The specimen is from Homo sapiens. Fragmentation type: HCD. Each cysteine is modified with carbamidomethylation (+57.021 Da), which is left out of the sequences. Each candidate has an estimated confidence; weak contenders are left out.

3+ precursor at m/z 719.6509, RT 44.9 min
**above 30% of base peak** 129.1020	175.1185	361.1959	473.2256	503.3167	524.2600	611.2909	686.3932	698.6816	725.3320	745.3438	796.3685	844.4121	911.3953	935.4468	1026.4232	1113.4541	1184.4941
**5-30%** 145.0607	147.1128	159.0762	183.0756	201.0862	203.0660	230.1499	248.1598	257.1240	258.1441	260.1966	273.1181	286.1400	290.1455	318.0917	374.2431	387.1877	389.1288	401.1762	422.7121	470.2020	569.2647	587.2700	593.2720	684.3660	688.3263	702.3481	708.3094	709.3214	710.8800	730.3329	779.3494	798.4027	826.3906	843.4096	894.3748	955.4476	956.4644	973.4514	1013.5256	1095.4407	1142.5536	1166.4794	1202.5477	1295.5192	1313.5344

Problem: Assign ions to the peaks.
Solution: y1 +R = 175.1185, y2 +W = 361.1959, y3 +Y = 524.2600, y4 +S = 611.2909, y5 +N = 725.3320, y6 +A = 796.3685, y7 +D = 911.3953, y8 +D = 1026.4232, y9 +S = 1113.4541, y10 +A = 1184.4941, y11 +E = 1313.5344, b2 +SG = 145.0607, b3 +Q = 273.1181, b4 +Q = 401.1762, b6 +SV = 587.2700, b7 +T = 688.3263, b8 +G = 745.3438, b9 +V = 844.4121, b10 +E = 973.4514, y5-NH3 = 708.3094, y6-NH3 = 779.3494, y7-NH3 = 894.3748, y9-H2O = 1095.4407, y10-H2O = 1166.4794, y11-H2O = 1295.5192, b5-H2O = 470.2020, b6-H2O = 569.2647, b10-H2O = 955.4476, int. TG = 159.0762, int. EA-H2O = 183.0756, int. EA = 201.0862, int. SD = 203.0660, int. QQ = 257.1240, int. VTG = 258.1441, int. GVE = 286.1400, int. SDD = 318.0917, int. TGVE = 387.1877, int. ASDD = 389.1288

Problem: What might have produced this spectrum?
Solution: SGQQSVTGVEASDDANSYWR - 99%

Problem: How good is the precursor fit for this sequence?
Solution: Compared with the calculated m/z (719.6542), the error amounts to -4.5 ppm.